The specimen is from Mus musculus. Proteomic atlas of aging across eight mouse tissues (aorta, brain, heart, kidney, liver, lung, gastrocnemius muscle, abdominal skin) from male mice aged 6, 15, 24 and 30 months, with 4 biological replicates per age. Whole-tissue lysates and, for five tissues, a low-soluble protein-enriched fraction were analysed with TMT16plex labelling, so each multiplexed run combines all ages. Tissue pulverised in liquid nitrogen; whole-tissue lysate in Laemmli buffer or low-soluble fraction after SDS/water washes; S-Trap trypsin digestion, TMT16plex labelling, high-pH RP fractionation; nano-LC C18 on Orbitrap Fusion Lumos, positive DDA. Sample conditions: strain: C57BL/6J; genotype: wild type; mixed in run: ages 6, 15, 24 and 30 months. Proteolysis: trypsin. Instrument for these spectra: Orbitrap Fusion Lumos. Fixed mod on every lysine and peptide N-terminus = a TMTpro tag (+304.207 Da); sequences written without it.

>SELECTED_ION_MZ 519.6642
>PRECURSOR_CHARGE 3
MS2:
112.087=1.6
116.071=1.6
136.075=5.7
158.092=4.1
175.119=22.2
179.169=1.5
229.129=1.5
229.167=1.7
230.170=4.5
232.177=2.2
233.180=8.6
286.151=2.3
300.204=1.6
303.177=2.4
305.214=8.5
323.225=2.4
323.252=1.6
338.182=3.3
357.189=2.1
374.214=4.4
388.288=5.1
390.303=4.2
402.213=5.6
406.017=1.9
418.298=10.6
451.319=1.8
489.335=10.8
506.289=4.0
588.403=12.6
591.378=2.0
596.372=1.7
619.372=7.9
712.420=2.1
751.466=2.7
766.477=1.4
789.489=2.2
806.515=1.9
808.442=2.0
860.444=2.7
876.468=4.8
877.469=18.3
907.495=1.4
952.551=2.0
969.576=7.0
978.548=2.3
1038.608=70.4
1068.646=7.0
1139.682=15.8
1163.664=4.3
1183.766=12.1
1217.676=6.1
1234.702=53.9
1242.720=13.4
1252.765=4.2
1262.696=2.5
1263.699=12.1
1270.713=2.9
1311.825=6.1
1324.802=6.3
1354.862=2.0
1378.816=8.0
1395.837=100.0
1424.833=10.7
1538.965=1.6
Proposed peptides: {"LAVYKAGAR": 0.99}
Elemental formula: C59[13C]14H123N15[15N]4O17
Theoretical neutral mass: 1555.9695 Da
Precursor mass error: +0.8 ppm
Intensity explained: 28%
Cleavages seen: 8 of 8
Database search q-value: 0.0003
Residues whose order the peaks leave open: none
Assignments: R-NH3 immonium at 112.087 | Y immonium at 136.075 | y1-NH3 at 158.092 | y1 at 175.119 | y2-NH3 at 229.129 | y3-NH3 at 286.151 | y3 at 303.177 | tag ion at 305.214 | y4-NH3 at 357.189 | y4 at 374.214 | a1 at 390.303 | b1 at 418.298 | b2 at 489.335 | b3 at 588.403 | b4 at 751.466 | int(AVYK) at 766.477 | y5-NH3 at 789.489 | y5 at 806.515 | y6-NH3 at 952.551 | y6 at 969.576 | y7 at 1068.646 | y8 at 1139.682 | b5 at 1183.766 | b7 at 1311.825